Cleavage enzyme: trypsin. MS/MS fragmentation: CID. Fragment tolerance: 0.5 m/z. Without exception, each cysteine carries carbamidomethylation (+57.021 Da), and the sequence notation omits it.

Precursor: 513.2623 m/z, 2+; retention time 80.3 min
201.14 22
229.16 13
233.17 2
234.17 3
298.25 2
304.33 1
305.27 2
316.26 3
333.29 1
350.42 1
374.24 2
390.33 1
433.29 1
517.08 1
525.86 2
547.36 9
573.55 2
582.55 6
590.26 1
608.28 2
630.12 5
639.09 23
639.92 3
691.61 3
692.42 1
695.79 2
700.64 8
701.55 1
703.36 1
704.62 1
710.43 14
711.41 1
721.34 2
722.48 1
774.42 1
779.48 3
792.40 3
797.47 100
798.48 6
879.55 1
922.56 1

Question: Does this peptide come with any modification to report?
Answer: No, none.

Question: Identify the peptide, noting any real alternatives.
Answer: DISYELASK
Match probability: 99%

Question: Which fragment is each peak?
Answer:
mz,ion
201.14,a2
229.16,b2
234.17,y2
305.27,y3
316.26,b3
547.36,y5
710.43,y6
711.41,y6 iso1
779.48,y7-H2O
792.40,b7
797.47,y7
798.48,y7 iso1

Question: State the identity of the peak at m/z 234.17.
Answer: The m/z 234.17 peak is y2, meaning the last 2 residues (SK), charge 1+.

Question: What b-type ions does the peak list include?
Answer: b2, b3 and b7.